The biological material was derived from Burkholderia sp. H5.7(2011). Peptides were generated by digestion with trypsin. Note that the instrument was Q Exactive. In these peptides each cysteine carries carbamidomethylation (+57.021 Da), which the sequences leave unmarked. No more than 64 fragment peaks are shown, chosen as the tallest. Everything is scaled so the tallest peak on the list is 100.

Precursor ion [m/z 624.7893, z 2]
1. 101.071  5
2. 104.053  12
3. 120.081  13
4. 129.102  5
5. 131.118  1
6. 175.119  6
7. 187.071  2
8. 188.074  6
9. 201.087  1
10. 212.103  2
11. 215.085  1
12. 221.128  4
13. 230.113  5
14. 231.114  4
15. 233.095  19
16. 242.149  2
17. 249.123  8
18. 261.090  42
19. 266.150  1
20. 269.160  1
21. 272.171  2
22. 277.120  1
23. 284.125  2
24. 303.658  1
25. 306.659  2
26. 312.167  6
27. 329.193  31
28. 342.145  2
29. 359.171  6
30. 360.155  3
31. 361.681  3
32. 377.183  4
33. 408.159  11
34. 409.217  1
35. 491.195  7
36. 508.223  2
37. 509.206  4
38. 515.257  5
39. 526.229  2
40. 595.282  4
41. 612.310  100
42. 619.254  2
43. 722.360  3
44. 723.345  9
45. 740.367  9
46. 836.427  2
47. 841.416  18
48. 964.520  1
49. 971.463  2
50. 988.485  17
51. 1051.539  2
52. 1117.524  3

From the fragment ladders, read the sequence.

Neutral precursor mass: 1247.564 Da, from m/z 624.7893 at charge 2+.

y series, C-terminal end first, starting from the mass of water plus a proton (19.018):
y1 175.119: +156.101 = R
y3 329.193: +154.074 = perhaps G + P (order unknown)
y? 515.257: +186.064 = perhaps W, or A + D, or E + G (order unknown)
y? 612.310: +97.053 = P
y? 740.367: +128.057 = Q
y? 841.416: +101.049 = T
y? 988.485: +147.069 = F
y? 1117.524: +129.039 = E
Gap between the last y ion and the whole peptide (MH+): 131.05 = M

b ladder, starting at 1.007 for a proton, read from the N-terminus:
b2 261.090: +260.083 = perhaps E + M (order unknown)
b3 408.159: +147.069 = F
b4 509.206: +101.047 = T

Result: MEFTQP{186.064}{154.074}R, incomplete where a mass is shown.

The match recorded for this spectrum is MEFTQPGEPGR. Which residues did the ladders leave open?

186.064 = GE (calculated 186.064)
154.074 = PG (calculated 154.074)
The peptide's calculated mass is 1247.560 Da.

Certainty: near certain, 99%
Fragment annotation:
| m/z | ion |
|---|---|
| 101.071 | imm Q |
| 104.053 | imm M |
| 120.081 | imm F |
| 175.119 | y1 |
| 187.071 | int GE |
| 212.103 | int TQ-H2O |
| 221.128 | int FT-CO |
| 230.113 | int TQ |
| 231.114 | int FT-H2O |
| 233.095 | a2 |
| 249.123 | int FT |
| 261.090 | b2 |
| 277.120 | int EF |
| 284.125 | int PGE |
| 306.659 | y6 2+ |
| 312.167 | y3-NH3 |
| 329.193 | y3 |
| 359.171 | int FTQ-H2O |
| 361.681 | y7-H2O 2+ |
| 377.183 | int FTQ |
| 408.159 | b3 |
| 491.195 | b4-H2O |
| 509.206 | b4 |
| 515.257 | y5 |
| 595.282 | y6-NH3 |
| 612.310 | y6 |
| 619.254 | b5-H2O |
| 722.360 | y7-H2O |
| 723.345 | y7-NH3 |
| 740.367 | y7 |
| 841.416 | y8 |
| 971.463 | y9-NH3 |
| 988.485 | y9 |
| 1117.524 | y10 |